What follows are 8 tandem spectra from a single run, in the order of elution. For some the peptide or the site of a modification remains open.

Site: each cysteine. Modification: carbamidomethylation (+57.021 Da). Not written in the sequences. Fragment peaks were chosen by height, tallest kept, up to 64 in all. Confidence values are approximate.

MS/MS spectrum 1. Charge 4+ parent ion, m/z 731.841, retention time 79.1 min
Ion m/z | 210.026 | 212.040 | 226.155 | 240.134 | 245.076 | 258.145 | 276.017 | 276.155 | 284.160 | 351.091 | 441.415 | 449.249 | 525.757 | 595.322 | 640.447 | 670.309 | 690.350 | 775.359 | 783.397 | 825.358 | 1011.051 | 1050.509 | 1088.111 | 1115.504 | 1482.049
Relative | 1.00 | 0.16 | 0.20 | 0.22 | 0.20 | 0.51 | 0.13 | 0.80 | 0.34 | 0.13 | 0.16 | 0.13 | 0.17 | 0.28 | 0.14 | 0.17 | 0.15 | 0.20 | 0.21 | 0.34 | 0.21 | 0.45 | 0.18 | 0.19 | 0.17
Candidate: STISKHELFDEENADGTPKGETFDEK (toss-up, 60%)
Observed mass: 2923.335 Da
Peak annotations: internal PK 226.155, internal DE 245.076, y2-H2O 258.145, y2 276.155, b3-H2O 284.160, y9++ 525.757, b7 783.397, y7 825.358, y9 1050.509

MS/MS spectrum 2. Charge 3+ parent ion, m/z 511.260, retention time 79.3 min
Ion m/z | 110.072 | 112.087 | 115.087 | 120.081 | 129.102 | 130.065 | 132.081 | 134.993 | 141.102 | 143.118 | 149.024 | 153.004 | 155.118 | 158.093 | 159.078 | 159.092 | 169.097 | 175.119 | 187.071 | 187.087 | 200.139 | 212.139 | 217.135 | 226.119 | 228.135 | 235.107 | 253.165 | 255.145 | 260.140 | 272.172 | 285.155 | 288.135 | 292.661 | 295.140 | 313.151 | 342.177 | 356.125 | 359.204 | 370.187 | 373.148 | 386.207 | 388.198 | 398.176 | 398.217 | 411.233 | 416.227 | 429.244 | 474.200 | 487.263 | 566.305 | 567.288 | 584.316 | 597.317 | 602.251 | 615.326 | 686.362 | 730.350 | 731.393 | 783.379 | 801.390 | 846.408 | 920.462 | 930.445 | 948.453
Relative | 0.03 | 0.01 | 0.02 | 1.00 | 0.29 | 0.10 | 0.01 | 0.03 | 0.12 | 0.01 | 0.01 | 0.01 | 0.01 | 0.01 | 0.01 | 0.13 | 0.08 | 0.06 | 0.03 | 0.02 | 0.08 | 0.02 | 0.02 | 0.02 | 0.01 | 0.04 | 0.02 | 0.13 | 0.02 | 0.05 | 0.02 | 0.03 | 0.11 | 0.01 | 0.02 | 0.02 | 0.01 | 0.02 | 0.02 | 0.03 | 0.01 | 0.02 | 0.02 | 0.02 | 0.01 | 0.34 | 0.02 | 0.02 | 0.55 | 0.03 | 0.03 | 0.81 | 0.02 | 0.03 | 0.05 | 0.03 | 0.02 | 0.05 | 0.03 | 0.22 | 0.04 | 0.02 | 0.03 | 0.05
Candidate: AKAGTWADFPAGSPR (near certain, 98%)
Chemical formula: C69H102N20O20 | Backbone bonds with an ion: 11 of 14 | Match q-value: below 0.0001 | Taxon: Leishmania tarentolae | Observed mass: 1530.758 Da | Order not shown by the fragments: A1-K2, A3-T5
Peak annotations: imm. R-NH3 112.087, imm. F 120.081, internal PA-CO 141.102, y1-NH3 158.093, internal GT 159.078, imm. W 159.092, internal PA 169.097, y1 175.119, internal AD 187.071, b2 200.139, internal PAG 226.119, b3-H2O 253.165, y2-NH3 255.145, internal TW-CO 260.140, y2 272.172, internal TW 288.135, y6++ 292.661, internal PAGS 313.151, y3-NH3 342.177, y3 359.204, internal WAD 373.148, y4-H2O 398.217, b5-H2O 411.233, y4 416.227, b5 429.244, internal TWAD 474.200, y5 487.263, y6-H2O 566.305, y6-NH3 567.288, y6 584.316, b6-H2O 597.317, b6 615.326, b7 686.362, b8-H2O 783.379, b8 801.390, y8 846.408, a9 920.462, b9-H2O 930.445, b9 948.453

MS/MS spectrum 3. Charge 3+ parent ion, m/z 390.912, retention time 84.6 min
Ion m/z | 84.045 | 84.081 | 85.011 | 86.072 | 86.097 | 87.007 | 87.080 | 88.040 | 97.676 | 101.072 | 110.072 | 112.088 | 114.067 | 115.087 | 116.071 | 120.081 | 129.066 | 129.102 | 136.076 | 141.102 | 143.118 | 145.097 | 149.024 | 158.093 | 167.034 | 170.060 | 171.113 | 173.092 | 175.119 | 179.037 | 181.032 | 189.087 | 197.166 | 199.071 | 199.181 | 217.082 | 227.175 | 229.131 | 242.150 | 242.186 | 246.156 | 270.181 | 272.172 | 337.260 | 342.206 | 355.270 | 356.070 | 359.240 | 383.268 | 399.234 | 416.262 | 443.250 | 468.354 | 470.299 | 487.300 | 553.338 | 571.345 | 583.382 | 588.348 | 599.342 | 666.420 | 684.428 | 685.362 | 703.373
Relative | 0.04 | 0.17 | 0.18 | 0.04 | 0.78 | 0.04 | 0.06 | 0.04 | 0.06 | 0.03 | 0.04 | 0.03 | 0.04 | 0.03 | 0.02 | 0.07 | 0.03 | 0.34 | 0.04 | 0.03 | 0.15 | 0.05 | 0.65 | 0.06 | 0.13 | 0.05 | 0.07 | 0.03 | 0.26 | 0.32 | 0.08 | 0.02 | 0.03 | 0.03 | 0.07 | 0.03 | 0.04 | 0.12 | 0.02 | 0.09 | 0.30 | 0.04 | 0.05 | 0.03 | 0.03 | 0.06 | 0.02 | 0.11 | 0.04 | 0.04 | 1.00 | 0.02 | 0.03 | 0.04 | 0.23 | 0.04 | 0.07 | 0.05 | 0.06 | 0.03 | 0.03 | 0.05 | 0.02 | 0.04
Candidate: LKLIDTAGLAR (near certain, 99%)
Chemical formula: C52H95N15O15 | Backbone bonds with an ion: 9 of 10 | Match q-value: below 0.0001 | Taxon: Leishmania tarentolae | Observed mass: 1169.714 Da | Order not shown by the fragments: L1-K2
Peak annotations: imm. K-NH3 84.081, imm. L/I 86.097, imm. D 88.040, internal AG-CO 101.072, imm. R-NH3 112.088, internal AG 129.066, internal GL-CO 143.118, internal TA-CO 145.097, y1-NH3 158.093, internal GL 171.113, internal TA 173.092, y1 175.119, internal DT-CO 189.087, internal DT-H2O 199.071, internal LI-CO 199.181, internal DT 217.082, internal LI 227.175, y2-NH3 229.131, internal AGL 242.150, b2 242.186, y2 246.156, b3-H2O 337.260, b3 355.270, y3 359.240, y4-NH3 399.234, y4 416.262, internal LIDT 443.250, b4 468.354, internal KLID 470.299, y5 487.300, b5 583.382, y6 588.348, b6-H2O 666.420, b6 684.428, y7-H2O 685.362, y7 703.373

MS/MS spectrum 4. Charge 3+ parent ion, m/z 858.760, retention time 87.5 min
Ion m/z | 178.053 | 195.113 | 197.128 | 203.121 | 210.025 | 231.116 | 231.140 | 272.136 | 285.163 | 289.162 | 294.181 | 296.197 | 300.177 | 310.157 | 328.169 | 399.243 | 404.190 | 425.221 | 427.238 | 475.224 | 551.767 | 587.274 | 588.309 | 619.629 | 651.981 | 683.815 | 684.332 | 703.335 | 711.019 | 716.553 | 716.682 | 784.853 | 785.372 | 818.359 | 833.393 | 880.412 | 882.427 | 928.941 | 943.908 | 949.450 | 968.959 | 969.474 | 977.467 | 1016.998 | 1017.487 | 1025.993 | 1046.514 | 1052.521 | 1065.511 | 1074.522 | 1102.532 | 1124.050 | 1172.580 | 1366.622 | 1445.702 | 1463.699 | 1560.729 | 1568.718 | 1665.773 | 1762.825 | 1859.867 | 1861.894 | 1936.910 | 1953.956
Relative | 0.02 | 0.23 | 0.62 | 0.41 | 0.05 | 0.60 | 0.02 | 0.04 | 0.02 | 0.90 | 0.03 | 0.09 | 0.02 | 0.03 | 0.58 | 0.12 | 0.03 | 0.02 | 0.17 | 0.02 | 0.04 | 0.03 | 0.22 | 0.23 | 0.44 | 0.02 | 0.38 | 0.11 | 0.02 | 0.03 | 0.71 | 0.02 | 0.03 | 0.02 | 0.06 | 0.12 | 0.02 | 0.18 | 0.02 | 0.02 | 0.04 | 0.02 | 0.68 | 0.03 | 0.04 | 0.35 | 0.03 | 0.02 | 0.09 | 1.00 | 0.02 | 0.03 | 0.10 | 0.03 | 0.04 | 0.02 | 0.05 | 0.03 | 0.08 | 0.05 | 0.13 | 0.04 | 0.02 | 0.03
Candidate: VMPVPPPPPATTASEQRDDLADNR (near certain, 99%)
Chemical formula: C109H176N32O38S | Backbone bonds with an ion: 14 of 23 | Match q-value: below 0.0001 | Taxon: Leishmania tarentolae | Observed mass: 2573.258 Da | Order not shown by the fragments: V1-M2, P9-E15, Q16-R17, N23-R24
Peak annotations: internal PP 195.113, internal PV 197.128, a2 203.121, b2 231.116, y2-NH3 272.136, y2 289.162, internal PVP 294.181, a3 300.177, b3-H2O 310.157, b3 328.169, a4 399.243, y3 404.190, internal MPVP 425.221, b4 427.238, y4 475.224, y9++ 551.767, y5 588.309, y6 703.335, y7 818.359, y16++ 880.412, y17++ 928.941, y18-NH3++ 968.959, y18++ 977.467, y19-H2O++ 1016.998, y19-NH3++ 1017.487, y19++ 1025.993, y20-H2O++ 1065.511, y20++ 1074.522, y9 1102.532, y21++ 1124.050, y22++ 1172.580, y18-NH3 1936.910

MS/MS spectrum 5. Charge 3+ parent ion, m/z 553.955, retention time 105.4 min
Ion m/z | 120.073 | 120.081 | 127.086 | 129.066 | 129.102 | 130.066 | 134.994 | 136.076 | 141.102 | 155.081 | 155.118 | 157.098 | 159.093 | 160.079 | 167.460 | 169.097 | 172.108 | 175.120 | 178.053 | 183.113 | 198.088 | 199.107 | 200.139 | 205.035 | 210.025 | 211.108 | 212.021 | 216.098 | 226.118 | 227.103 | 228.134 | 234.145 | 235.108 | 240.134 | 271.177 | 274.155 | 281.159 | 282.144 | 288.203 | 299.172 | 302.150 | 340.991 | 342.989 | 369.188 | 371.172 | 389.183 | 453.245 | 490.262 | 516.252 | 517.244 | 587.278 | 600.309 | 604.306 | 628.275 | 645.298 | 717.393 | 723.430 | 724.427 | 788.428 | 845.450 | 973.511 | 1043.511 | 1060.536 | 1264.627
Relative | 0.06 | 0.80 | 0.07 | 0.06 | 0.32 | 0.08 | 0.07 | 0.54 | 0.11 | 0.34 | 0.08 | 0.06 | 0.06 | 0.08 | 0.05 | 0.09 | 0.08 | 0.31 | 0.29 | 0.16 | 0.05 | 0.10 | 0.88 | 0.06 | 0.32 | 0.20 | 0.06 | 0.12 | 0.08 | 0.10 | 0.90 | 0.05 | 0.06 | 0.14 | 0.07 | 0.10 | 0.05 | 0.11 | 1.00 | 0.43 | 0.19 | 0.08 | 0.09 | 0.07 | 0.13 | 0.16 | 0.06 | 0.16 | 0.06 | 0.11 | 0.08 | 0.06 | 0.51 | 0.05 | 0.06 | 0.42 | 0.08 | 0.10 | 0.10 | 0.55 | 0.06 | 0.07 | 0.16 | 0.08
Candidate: NLAPGFSQGALNSDLR (near certain, 99%)
Chemical formula: C71H114N22O24 | Backbone bonds with an ion: 13 of 15 | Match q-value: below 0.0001 | Taxon: Leishmania tarentolae | Observed mass: 1658.843 Da | Order not shown by the fragments: N1-L2, S13-D14
Peak annotations: imm. F 120.081, internal PG-CO 127.086, internal GA 129.066, internal AP-CO 141.102, internal PG 155.081, internal AP 169.097, y1 175.120, internal SQ-H2O 198.088, a2 200.139, b2-NH3 211.108, internal SQ 216.098, internal APG 226.118, b2 228.134, internal FS 235.108, a3 271.177, b3-H2O 281.159, b3-NH3 282.144, y2 288.203, b3 299.172, internal PGF 302.150, internal PGFS 389.183, b5 453.245, y4 490.262, internal PGFSQ 517.244, y5-NH3 587.278, b6 600.309, y5 604.306, y6 717.393, y7 788.428, y8 845.450, y9 973.511, y10-NH3 1043.511, y10 1060.536, y12 1264.627

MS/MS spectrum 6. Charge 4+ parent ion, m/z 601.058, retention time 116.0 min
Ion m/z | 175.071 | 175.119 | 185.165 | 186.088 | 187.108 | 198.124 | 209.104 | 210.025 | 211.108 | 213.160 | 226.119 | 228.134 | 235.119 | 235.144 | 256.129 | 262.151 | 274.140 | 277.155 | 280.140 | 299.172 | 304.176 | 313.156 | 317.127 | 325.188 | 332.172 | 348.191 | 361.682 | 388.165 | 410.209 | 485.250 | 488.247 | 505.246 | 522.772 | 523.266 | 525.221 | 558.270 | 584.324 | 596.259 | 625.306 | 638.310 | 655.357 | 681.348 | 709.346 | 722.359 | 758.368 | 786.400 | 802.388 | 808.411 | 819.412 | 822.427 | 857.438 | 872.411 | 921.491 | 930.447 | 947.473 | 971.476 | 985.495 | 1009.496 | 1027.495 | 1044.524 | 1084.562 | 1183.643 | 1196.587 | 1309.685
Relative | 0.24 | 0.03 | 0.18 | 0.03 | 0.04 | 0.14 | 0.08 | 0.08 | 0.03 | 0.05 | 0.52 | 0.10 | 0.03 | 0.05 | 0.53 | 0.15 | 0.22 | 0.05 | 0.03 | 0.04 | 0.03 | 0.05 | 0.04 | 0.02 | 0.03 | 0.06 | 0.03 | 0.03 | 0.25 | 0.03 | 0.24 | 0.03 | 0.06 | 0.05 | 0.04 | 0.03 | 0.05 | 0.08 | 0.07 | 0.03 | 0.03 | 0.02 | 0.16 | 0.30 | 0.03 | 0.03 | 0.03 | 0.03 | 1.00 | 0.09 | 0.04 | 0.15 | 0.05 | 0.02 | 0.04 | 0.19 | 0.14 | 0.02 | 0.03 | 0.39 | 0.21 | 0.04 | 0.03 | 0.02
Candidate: SSVINAMAHALYVPQPPHPESR (very likely, 90%)
Chemical formula: C106H165N31O31S | Backbone bonds with an ion: 10 of 21 | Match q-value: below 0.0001 | Taxon: Leishmania tarentolae | Observed mass: 2400.203 Da | Order not shown by the fragments: I4-V13, P19-E20
Peak annotations: b2 175.071, y1 175.119, internal VI-CO 185.165, internal NA 186.088, internal SV 187.108, internal PQ-CO 198.124, y5+++ 209.104, internal VI 213.160, internal PQ 226.119, internal IN 228.134, internal PH 235.119, b3-H2O 256.129, y2 262.151, b3 274.140, internal LY 277.155, internal AHA 280.140, internal INA 299.172, y5++ 313.156, internal NAM 317.127, internal VPQ 325.188, internal PPH 332.172, internal ALY 348.191, y6++ 361.682, internal NAMA 388.165, y7++ 410.209, internal HALY 485.250, y4 488.247, internal PPHPE 558.270, y5 625.306, y6 722.359, y7-NH3 802.388, y7 819.412, y8-NH3 930.447, y8 947.473, y9-NH3 1027.495, y9 1044.524

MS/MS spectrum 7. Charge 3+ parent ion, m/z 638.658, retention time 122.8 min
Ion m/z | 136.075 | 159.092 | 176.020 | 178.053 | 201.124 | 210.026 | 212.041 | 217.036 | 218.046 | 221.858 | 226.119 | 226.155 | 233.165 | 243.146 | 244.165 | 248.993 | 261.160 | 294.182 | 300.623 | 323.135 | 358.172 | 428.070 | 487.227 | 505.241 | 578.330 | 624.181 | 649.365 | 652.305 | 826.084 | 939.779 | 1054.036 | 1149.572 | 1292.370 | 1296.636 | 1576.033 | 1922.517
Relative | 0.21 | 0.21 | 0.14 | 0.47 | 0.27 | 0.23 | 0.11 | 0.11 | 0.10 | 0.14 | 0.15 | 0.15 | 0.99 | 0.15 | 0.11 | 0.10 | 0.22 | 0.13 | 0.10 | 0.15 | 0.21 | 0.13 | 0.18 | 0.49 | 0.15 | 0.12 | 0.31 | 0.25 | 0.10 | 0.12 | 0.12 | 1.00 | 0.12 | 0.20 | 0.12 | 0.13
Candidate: IFDNKFPGCSVANGLFK (very likely, 90%)
Chemical formula: C88H132N22O24S | Backbone bonds with an ion: 6 of 16 | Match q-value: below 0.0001 | Taxon: Leishmania tarentolae | Observed mass: 1912.952 Da | Order not shown by the fragments: I1-F2, D3-K5, P7-V11, N13-L15, F16-K17
Peak annotations: a2 233.165, internal NK 243.146, b2 261.160, y2 294.182, b3-H2O 358.172, internal FDNK 505.241, y5 578.330, y6 649.365, y11 1149.572, y12 1296.636

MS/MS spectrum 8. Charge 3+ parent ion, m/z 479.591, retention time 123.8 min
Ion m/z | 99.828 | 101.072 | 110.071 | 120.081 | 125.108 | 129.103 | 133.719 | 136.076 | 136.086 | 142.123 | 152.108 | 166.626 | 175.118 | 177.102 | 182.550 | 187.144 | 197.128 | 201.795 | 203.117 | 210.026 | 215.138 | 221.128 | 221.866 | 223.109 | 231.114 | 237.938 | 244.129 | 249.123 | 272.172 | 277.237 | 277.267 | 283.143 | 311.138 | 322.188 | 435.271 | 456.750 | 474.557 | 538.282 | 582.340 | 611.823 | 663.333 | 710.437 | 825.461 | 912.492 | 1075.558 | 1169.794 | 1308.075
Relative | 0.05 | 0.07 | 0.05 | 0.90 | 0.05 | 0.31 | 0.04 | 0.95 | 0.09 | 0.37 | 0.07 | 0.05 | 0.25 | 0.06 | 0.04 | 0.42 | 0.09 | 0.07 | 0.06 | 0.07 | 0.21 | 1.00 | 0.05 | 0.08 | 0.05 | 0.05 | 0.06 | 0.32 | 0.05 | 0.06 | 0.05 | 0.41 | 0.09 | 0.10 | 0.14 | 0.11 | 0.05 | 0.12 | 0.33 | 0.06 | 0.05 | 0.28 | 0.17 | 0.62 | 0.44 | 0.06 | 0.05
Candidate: ITFYSDKFLFR (near certain, 99%)
Chemical formula: C71H101N15O17 | Backbone bonds with an ion: 9 of 10 | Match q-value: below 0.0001 | Taxon: Leishmania tarentolae | Observed mass: 1435.751 Da | Order not shown by the fragments: I1-T2
Peak annotations: imm. F 120.081, imm. Y 136.076, y1 175.118, a2 187.144, b2-H2O 197.128, b2 215.138, internal TF-CO 221.128, internal TF-H2O 231.114, internal DK 244.129, internal TF 249.123, internal FY-CO 283.143, internal FY 311.138, y2 322.188, y3 435.271, y7++ 456.750, y8++ 538.282, y4 582.340, y5 710.437, y6 825.461, y7 912.492, y8 1075.558

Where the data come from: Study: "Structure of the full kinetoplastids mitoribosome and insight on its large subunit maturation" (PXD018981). Species in the dataset: Leishmania tarentolae and Trypanosoma cruzi cruzi. Digest: trypsin. How were the spectra acquired? On Q Exactive, using HCD.